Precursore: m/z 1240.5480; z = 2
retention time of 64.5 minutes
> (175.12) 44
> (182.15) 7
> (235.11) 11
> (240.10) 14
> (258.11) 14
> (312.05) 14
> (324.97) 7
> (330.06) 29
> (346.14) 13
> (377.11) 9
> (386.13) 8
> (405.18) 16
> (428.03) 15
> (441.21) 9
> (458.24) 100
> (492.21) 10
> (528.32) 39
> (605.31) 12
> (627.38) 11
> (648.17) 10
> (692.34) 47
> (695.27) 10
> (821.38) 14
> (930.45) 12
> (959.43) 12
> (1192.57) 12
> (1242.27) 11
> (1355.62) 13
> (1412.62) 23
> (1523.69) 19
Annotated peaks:
| m/z | ion |
|---|---|
| 175.12 | y1 |
| 235.11 | b2 |
| 240.10 | int. QE-H2O |
| 258.11 | int. QE |
| 346.14 | b3-NH3 |
| 405.18 | int. FQE |
| 441.21 | y4-NH3 |
| 458.24 | y4 |
| 492.21 | b4 |
| 605.31 | y5 |
| 692.34 | y6 |
| 821.38 | y7 |
| 1192.57 | y10 |
| 1355.62 | y11 |
| 1412.62 | y12 |
| 1523.69 | y13-NH3 |
Proposed peptide: SFQEFTAEQGYELEESFPADR - near certain
Mods: none
Calculated monoisotopic mass: 2479.0816 Da
Mass error: -0.0 ppm
Share of listed intensity explained: 65%
Measured neutral mass: 2479.081 Da

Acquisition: Phosphopeptide enrichment by HAMMOC; proteomics LC-MS/MS processed with MaxQuant. Protease used: trypsin.